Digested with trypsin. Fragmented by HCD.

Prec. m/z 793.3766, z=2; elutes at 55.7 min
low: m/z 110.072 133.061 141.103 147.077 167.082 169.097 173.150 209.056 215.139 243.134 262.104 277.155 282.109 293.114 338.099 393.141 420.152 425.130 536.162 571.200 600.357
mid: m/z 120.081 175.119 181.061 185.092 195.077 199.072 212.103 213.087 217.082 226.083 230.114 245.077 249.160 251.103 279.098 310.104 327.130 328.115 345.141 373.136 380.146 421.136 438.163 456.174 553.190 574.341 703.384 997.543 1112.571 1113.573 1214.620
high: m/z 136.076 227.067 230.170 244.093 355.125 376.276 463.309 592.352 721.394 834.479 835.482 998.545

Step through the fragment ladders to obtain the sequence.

The precursor's neutral mass is 1584.739 Da, given m/z 793.3766 and charge 2+.

y series from the C-terminal end, starting value H2O + H+ (19.018):
y1 376.276: +357.258 = K(+229.16)
y2 463.309: +87.033 = S
y3 592.352: +129.043 = E
y4 721.394: +129.042 = E
y5 834.479: +113.085 = L/I
y6 997.543: +163.064 = Y
y7 1112.571: +115.028 = D
Delta (MH+ - last y): 473.17 = a gap that this step does not resolve

Stepping through the b ions from the N-terminus, beginning from a proton (1.007):
b2 245.077: +244.070 = a gap that could be D + E, or M(+15.99) + P
b3 373.136: +128.059 = Q

Between the cleavages of b 373.136 and y 1112.571, by the precursor mass: 101.05 = T

Reading, N- to C-terminus: <gap 244.070>QTDYLEESK(+229.16) (unresolved stretches are given as masses). Mass does not tell L from I, so L stands for either.

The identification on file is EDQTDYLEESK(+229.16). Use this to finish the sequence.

ED accounts for the 244.070 gap (calc. 244.070).
Total: 1584.736 Da calculated, 1584.739 Da from the precursor.

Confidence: near certain
Ion assignments: [(463.309, "y2+"), (721.394, "y4+"), (230.170, "tag ion"), (136.076, "imm. Y"), (592.352, "y3+"), (835.482, "y5+ M+1"), (834.479, "y5+"), (227.067, "b2-H2O+"), (376.276, "y1+"), (244.093, "internal DQ"), (355.125, "b3-H2O+"), (703.384, "y4-H2O+"), (217.082, "a2+"), (345.141, "a3+"), (212.103, "internal QT-H2O"), (997.543, "y6+"), (574.341, "y3-H2O+"), (373.136, "b3+"), (380.146, "internal TDY"), (456.174, "b4-H2O+"), (245.077, "b2+"), (1112.571, "y7+"), (251.103, "internal DY-CO"), (230.114, "internal QT"), (279.098, "internal DY"), (249.160, "internal YL-CO"), (243.134, "internal LE"), (571.200, "b5-H2O+"), (277.155, "internal YL"), (215.139, "internal LE-CO")]